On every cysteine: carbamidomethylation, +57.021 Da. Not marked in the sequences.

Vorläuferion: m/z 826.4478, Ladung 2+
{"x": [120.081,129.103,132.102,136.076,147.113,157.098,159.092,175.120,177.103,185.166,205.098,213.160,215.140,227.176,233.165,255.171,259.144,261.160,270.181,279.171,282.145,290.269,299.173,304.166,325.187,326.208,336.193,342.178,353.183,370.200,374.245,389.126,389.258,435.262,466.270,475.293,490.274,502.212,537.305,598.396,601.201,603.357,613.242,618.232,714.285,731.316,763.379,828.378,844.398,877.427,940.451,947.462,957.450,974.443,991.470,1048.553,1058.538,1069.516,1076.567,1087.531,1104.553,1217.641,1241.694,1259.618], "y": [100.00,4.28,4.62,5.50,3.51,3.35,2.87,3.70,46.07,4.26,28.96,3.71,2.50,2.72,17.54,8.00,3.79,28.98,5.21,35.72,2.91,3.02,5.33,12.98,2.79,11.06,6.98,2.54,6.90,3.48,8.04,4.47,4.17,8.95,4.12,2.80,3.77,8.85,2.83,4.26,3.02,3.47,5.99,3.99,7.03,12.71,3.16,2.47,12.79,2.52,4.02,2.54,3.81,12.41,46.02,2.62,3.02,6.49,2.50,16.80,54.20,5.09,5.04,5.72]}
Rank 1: FLITQCNNLIVGFL
ID confidence: high
Other contenders: none found
Mods: only the fixed ones; Matched intensity: 75%; Observed mass: 1650.881 Da; Residues whose order the peaks leave open: F1-L2
Interpreted peaks: 120.081 imm F, 129.103 int VG-28, 132.102 y1, 157.098 int VG, 177.103 int GF-28, 185.166 int IV-28, 205.098 int GF, 213.160 int IV, 215.140 int IT, 227.176 int LI, 233.165 a2, 261.160 b2, 270.181 int IVG, 279.171 y2, 304.166 int VGF, 336.193 y3, 342.178 int NNL, 374.245 b3, 389.126 int CNN, 435.262 y4, 475.293 b4, 502.212 int CNNL, 603.357 b5, 763.379 b6, 877.427 b7, 974.443 b8-17, 991.470 b8, 1076.567 a9, 1087.531 b9-17, 1104.553 b9, 1217.641 b10

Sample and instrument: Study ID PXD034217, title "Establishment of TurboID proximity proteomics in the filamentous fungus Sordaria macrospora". organism=Sordaria macrospora. Experimental condition: material: mycelium; medium: Sordaria Westergaard's medium with 50 nM biotin and 40 mg/L arginine; time: 4 days growth; treatment: biotin boost 10 µM, 30 min; extract: biotin affinity purification (Strep-Tactin). The protease used was trypsin. Spectra were acquired on Q Exactive HF. Processing: isotope clusters collapsed and converted to charge 1; other peaks left as measured.